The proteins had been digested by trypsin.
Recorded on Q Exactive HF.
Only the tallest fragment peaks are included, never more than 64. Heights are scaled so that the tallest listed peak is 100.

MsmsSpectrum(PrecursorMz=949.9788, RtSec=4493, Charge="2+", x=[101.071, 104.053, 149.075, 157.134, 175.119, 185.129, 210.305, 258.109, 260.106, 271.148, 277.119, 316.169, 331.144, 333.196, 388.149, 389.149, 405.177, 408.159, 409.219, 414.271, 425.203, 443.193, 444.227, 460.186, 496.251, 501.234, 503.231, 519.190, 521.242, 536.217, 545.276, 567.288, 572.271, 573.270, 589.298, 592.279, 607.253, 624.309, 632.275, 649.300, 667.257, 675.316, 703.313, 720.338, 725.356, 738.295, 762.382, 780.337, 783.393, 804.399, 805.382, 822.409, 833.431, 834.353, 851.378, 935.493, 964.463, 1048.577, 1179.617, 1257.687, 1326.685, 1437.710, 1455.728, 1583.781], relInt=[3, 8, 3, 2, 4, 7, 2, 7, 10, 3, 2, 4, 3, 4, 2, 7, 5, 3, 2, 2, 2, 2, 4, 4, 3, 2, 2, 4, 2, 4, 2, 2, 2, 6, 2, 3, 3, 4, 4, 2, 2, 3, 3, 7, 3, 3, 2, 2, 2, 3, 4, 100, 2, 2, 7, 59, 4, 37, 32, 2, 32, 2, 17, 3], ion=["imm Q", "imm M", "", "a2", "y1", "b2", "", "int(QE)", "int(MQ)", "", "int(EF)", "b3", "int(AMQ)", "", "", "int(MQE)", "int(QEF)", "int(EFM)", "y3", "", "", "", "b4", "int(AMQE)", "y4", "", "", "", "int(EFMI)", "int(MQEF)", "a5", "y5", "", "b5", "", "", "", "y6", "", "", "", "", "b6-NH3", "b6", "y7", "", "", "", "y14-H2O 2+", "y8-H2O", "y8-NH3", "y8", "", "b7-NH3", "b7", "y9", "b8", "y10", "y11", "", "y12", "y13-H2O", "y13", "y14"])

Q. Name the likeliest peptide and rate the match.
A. LAMQEFMILPTGASSFR (very high, 99%)

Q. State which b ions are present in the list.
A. b2, b3, b4, b5, b6, b7 and b8.

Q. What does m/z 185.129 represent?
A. The ion b2 gives the peak at m/z 185.129; it corresponds to the first 2 residues (LA), charge 1+.